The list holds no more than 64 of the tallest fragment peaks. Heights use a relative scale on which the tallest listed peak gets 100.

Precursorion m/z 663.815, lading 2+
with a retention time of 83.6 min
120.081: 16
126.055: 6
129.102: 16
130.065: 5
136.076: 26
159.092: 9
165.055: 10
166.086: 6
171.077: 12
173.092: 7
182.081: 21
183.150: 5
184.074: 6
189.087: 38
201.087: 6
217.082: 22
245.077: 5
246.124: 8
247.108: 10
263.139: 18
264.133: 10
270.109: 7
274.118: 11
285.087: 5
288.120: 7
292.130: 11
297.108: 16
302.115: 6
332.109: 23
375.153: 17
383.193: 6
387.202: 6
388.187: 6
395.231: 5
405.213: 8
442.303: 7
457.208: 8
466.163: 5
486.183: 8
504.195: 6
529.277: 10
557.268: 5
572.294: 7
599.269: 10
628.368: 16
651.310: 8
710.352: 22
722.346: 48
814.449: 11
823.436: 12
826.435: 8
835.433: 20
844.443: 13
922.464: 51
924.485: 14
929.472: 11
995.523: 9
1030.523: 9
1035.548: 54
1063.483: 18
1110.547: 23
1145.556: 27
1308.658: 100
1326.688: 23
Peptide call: SEDATIKVWDY (confidence 0.99)
Bond coverage: 8 of 10
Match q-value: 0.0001
Measured neutral mass: 1325.615 Da
What each peak is: a2 189.087 | b10 1145.556 | imm Y 136.076 | y9 1110.547 | b3 332.109 | b2 217.082 | y5 710.352 | y1 182.081 | y2 297.108 | y7 924.485 | b8 844.443 | y6 823.436 | b6-H2O 599.269 | KVWD internal 529.277 | y8 995.523 | b9 1030.523 | imm W 159.092 | b5-H2O 486.183 | b8-H2O 826.435 | DAT internal 288.120 | TIKV internal 442.303 | DAT-H2O internal 270.109 | b5 504.195

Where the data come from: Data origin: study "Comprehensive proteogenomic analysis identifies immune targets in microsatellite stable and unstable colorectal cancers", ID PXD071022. The analysed material came from Homo sapiens. The sample: material: primary tumor tissue (sigmoid colon); clinical group: colon adenocarcinoma; extract: HLA class I peptides (W6/32 immunoprecipitation). These are peptides measured without any protease digest. Mass spectrometer used: Orbitrap Ascend.